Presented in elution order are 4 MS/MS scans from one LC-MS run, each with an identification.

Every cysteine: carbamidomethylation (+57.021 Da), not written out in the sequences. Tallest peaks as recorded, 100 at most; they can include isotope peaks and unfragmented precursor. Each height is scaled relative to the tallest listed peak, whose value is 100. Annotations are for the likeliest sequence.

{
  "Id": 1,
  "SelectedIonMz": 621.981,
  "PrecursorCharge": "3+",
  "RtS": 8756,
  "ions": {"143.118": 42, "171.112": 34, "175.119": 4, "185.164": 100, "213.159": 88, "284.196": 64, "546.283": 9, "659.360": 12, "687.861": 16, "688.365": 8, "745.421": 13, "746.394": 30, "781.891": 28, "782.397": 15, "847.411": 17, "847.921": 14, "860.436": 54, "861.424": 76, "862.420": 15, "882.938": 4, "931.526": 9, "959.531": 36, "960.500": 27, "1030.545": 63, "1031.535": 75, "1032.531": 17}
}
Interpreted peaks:
mz,ion
931.526,y8
659.360,y12^2
687.861,y13^2
781.891,y15^2
847.411,y16^2
882.938,y17^2
171.112,b2
143.118,a2
688.365,y13^2+i
782.397,y15^2+i
Suggested sequence: VAMGMGAESVSELREIGK (high, 90%)
Mods: none
Monoisotopic mass: 1862.9230 Da
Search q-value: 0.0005
Organism: Pseudomonas putida
Probably co-isolated: LVAVNSINWAR, 2+, precursor 621.85. Ions: y1 175.119, b2 213.159, b3 284.196, y6 746.394, y7 860.436, y9 1030.545

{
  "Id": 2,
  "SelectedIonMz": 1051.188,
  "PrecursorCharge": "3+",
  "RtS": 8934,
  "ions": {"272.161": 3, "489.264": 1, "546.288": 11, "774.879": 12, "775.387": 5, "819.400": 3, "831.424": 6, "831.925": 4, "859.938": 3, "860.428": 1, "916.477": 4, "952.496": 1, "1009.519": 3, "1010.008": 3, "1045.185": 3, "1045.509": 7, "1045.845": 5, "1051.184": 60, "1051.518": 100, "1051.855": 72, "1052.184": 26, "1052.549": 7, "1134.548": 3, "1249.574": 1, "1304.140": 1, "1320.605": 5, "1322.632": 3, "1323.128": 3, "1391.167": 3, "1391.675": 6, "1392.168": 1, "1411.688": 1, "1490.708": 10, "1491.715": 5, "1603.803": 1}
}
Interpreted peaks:
mz,ion
489.264,y5
546.288,y6
819.400,y8
1134.548,y11
1249.574,y12
1320.605,y13
1490.708,y15
1603.803,y16
1322.632,y25^2
1391.167,y26^2
272.161,b3
1411.688,b13
774.879,b14^2
831.424,b15^2
859.938,b16^2
916.477,b17^2
1009.519,b19^2
1045.185,parent-18^3
1045.509,parent-17^3
1051.184,parent^3
775.387,b14^2+i
831.925,b15^2+i
1045.845,parent-17^3+i
1051.518,parent^3+i
1051.855,parent^3+2i
1052.184,parent^3+3i
1323.128,y25^2+i
1391.675,y26^2+i
1392.168,y26^2+2i
1491.715,y15+i
Suggested sequence: TVAVHSTADRELMHLGLADESVCIGPASSK (high, 90%)
Mods: only the fixed ones
Monoisotopic mass: 3150.5438 Da
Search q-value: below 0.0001
Organism: Pseudomonas putida

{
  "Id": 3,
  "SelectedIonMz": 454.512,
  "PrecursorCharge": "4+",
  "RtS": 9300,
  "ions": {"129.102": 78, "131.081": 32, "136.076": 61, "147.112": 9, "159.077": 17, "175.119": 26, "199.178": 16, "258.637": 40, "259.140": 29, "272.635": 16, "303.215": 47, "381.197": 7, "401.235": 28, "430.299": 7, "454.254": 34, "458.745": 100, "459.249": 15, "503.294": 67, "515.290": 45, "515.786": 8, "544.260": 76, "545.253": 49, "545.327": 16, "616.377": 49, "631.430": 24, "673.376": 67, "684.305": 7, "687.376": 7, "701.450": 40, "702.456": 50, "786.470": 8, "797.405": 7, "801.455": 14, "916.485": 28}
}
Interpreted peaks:
mz,ion
175.119,y1
303.215,y2
503.294,y4
616.377,y5
801.455,y7
401.235,y7^2
916.485,y8
458.745,y8^2
515.290,y9^2
545.327,b4
673.376,b5
786.470,b6
459.249,y8^2+i
515.786,y9^2+i
Suggested sequence: QRLFQLLDGQLAEKR (very high, 99%)
Mods: none
Monoisotopic mass: 1814.0163 Da
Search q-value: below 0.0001
Organism: Pseudomonas putida

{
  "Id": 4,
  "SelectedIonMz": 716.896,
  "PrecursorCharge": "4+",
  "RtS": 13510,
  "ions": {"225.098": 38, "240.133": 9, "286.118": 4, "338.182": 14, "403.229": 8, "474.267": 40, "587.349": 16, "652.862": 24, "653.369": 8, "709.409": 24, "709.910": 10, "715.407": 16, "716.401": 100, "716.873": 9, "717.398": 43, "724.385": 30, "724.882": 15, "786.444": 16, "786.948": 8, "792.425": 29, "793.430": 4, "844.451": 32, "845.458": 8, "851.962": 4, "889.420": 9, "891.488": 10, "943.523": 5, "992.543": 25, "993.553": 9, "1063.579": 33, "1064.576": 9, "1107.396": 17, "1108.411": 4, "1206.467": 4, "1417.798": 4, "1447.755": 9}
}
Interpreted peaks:
mz,ion
792.425,y7
891.488,y8
992.543,y9
1063.579,y10
1447.755,y14
724.385,y14^2
225.098,b2
338.182,b3
652.862,b12^2
1417.798,b13
709.409,b13^2
786.444,b15^2
851.962,b16^2
653.369,b12^2+i
709.910,b13^2+i
724.882,y14^2+i
786.948,b15^2+i
793.430,y7+i
993.553,y9+i
1064.576,y10+i
Suggested sequence: SHLGTDEKPLLIIPGMVATVDIMTGKK (high, 90%)
Mods: none
Monoisotopic mass: 2863.5551 Da
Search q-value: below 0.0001
Organism: Pseudomonas putida
Probably co-isolated: YYGGCEYVDVVEQLAIDR, 3+, precursor 717.00. Ions: y3 403.229, y4 474.267, y5 587.349, y6 715.407, y7 844.451, y8 943.523, b10 1206.467

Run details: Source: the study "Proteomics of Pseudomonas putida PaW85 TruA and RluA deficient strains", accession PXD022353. In terms of species, the sample is from Pseudomonas putida KT2440. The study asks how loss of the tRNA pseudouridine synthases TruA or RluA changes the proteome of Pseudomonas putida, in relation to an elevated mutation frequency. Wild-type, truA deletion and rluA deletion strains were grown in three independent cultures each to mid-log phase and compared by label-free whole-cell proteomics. Experimental condition: strain: PaW85 (KT2440 isogenic); material: whole cells; genotype: wild type; medium: M9 glucose + casamino acids; time: mid-log phase. The protein sample was treated with trypsin for digestion. Spectra from LTQ Orbitrap XL.